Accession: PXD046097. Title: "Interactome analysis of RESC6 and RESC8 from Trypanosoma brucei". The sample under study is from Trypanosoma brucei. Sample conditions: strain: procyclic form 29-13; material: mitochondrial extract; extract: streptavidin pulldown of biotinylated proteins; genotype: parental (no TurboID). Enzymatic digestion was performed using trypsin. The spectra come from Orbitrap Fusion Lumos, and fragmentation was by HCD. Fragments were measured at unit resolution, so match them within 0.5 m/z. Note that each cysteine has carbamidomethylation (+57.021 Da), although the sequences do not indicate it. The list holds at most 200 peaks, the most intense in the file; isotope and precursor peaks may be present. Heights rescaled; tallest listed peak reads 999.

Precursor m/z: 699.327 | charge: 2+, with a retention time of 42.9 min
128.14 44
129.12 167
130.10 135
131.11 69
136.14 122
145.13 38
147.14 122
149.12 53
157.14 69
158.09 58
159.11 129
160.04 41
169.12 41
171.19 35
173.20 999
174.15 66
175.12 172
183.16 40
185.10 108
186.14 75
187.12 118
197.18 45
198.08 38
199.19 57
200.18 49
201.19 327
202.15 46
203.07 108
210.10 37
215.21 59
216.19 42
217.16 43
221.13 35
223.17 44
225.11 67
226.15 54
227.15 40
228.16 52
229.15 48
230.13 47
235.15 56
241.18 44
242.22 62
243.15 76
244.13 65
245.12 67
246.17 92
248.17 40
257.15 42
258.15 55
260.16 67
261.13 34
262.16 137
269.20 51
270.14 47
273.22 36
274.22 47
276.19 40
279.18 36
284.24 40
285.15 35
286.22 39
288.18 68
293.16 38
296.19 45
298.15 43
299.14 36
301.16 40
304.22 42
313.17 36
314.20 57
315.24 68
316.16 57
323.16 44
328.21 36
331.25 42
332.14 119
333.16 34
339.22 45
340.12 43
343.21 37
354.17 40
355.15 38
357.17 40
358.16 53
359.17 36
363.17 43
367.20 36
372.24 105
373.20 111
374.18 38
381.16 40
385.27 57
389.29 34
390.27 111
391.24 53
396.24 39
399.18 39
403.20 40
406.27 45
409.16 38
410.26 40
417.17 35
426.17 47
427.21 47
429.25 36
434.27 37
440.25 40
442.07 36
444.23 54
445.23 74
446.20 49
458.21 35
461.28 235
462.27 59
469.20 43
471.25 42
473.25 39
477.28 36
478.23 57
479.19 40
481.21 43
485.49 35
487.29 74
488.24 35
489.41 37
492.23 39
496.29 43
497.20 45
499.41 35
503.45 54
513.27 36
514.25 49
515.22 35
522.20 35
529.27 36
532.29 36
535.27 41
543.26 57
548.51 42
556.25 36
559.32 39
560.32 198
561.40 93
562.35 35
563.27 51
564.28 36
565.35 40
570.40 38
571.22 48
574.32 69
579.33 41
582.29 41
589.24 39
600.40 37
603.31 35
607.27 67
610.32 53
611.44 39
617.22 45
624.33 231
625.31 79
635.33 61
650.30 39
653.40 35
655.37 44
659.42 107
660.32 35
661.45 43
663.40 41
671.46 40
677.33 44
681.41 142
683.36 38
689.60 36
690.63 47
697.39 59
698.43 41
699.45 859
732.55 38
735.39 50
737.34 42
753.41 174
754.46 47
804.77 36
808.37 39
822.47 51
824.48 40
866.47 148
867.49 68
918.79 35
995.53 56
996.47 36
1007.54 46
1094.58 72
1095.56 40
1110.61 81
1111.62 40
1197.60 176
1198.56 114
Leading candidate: SLSDELEYAQDK
Posterior probability: 0.99
Lower-ranked matches: none close
PTMs: none
Share of listed intensity explained: 31%
Bonds covered: 10 of 11
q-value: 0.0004
Organism: Trypanosoma brucei
Residues the ladder does not order: S1-L2
Fragment ions: 173.20: a2+, 201.19: b2+, 461.28: y4+, 624.33: y5+, 1197.60: y10+, 753.41: y6+, 129.12: y1-H2O+, 866.47: y7+, 262.16: y2+, 147.14: y1+, 136.14: imm. Y, 1198.56: y10+ 13C, 373.20: y3-NH3+, 390.27: y3+, 372.24: y3-H2O+, 1110.61: y9+, 625.31: y5+ 13C, 867.49: y7+ 13C, 288.18: b3+, 260.16: a3+, 462.27: y4+ 13C, 995.53: y8+, 735.39: y6-H2O+, 514.25: b5-H2O+, 754.46: y6+ 13C, 403.20: b4+, 183.16: b2-H2O+, 1111.62: y9+ 13C, 374.18: y3-NH3+ 13C, 532.29: b5+, 996.47: y8+ 13C